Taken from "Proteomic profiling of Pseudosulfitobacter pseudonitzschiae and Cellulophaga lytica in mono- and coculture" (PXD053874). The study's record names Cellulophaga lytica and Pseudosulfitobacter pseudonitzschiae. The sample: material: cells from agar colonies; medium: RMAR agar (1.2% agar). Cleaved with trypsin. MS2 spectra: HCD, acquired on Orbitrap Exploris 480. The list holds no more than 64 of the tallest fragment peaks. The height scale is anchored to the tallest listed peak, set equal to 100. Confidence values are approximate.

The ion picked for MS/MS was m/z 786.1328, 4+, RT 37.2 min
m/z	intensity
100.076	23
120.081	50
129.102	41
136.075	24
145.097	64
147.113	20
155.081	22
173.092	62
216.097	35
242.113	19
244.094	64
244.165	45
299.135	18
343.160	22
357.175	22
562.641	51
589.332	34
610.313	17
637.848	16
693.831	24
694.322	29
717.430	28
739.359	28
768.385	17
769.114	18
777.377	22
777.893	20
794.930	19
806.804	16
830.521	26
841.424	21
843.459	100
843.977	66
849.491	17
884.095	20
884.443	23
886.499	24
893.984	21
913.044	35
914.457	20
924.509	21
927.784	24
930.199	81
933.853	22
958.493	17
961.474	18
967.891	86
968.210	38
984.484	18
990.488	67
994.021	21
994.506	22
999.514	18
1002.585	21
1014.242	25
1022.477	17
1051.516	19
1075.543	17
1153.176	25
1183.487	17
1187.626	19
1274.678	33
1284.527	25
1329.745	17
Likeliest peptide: ATSTMEFSHYAETPSNISEEVIKAAKGATA
Assignment confidence: 0.99
Runners-up: n/a
Explained intensity: 42%
Backbone bonds with an ion: 15 of 29
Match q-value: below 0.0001
Measured neutral mass: 3140.502 Da
Residues the ladder does not order: A1-T2, E6-H9, S15-I17, S18-V21, A24-A28, T29-A30
Fragment matches:
100.076	23	unknown
120.081	50	Imm-F
129.102	41	unknown
136.075	24	Imm-Y
145.097	64	a2
147.113	20	unknown
155.081	22	b2-H2O
173.092	62	b2
216.097	35	unknown
242.113	19	b3-H2O
244.094	64	unknown
244.165	45	unknown
299.135	18	int(PSN)
343.160	22	b4-H2O
357.175	22	unknown
562.641	51	y17³⁺
589.332	34	y7
610.313	17	unknown
637.848	16	y13²⁺
693.831	24	unknown
694.322	29	unknown
717.430	28	y8
739.359	28	unknown
768.385	17	unknown
769.114	18	unknown
777.377	22	unknown
777.893	20	unknown
794.930	19	y16²⁺
806.804	16	unknown
830.521	26	y9
841.424	21	unknown
843.459	100	y17²⁺
843.977	66	unknown
849.491	17	unknown
884.095	20	y25³⁺
884.443	23	unknown
886.499	24	unknown
893.984	21	y18²⁺
913.044	35	unknown
914.457	20	unknown
924.509	21	unknown
927.784	24	y26³⁺
930.199	81	unknown
933.853	22	unknown
958.493	17	y19²⁺
961.474	18	y27³⁺
967.891	86	unknown
968.210	38	unknown
984.484	18	b28³⁺
990.488	67	y28³⁺
994.021	21	y20²⁺
994.506	22	unknown
999.514	18	unknown
1002.585	21	unknown
1014.242	25	unknown
1022.477	17	unknown
1051.516	19	unknown
1075.543	17	y21²⁺
1153.176	25	unknown
1183.487	17	unknown
1187.626	19	unknown
1274.678	33	y13
1284.527	25	unknown
1329.745	17	unknown